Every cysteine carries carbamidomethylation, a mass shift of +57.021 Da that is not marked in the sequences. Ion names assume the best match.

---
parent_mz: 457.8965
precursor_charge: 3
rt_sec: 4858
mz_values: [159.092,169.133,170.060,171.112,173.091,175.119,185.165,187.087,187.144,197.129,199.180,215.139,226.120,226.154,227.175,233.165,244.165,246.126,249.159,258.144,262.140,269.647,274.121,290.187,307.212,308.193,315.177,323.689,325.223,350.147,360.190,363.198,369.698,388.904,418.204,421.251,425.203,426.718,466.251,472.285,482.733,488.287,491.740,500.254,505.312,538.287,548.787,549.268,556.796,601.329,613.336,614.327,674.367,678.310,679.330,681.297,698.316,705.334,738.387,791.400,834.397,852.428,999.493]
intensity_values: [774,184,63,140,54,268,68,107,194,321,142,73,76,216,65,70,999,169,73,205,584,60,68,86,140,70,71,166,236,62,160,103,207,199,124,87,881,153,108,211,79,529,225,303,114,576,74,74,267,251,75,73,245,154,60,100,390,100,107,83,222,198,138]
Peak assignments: y2 = 262.140; y3 = 425.203; y4 = 538.287; y4²⁺ = 269.647; y5 = 698.316; b2 = 226.154; b3 = 325.223; b4 = 488.287; b5 = 674.367; b6 = 834.397; y5-NH3 = 681.297; b3-H2O = 307.212; b3-NH3 = 308.193; internal-PV-CO = 169.133; internal-PV = 197.129; internal-CI-CO = 246.126; internal-CI = 274.121; internal-YW = 350.147; internal-PVY = 360.190; imm. W = 159.092
Leading candidate: KPVYWCIYDK (prob. 0.99)
Modifications: only the fixed ones
Theoretical neutral mass: 1370.6693 Da
Precursor mass error: -1.2 ppm
Explained intensity: 48%
Cleavages seen: 7 of 9
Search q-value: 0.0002
Protein match: Isoleucine--tRNA ligase (ileS, O66651)
Species: Aquifex aeolicus
Measured neutral mass: 1370.668 Da
Stretches of unproven order: K1-P2, D9-K10

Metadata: Derived from Aquifex aeolicus. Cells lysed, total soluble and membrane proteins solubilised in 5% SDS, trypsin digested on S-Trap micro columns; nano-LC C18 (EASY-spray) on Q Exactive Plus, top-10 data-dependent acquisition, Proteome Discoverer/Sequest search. Sample conditions: strain: VF5; material: cells; medium: SME mineral medium with H2/CO2 and thiosulfate; time: late exponential phase; extract: soluble fraction. The proteins underwent trypsin digestion. Precursors were fragmented using HCD.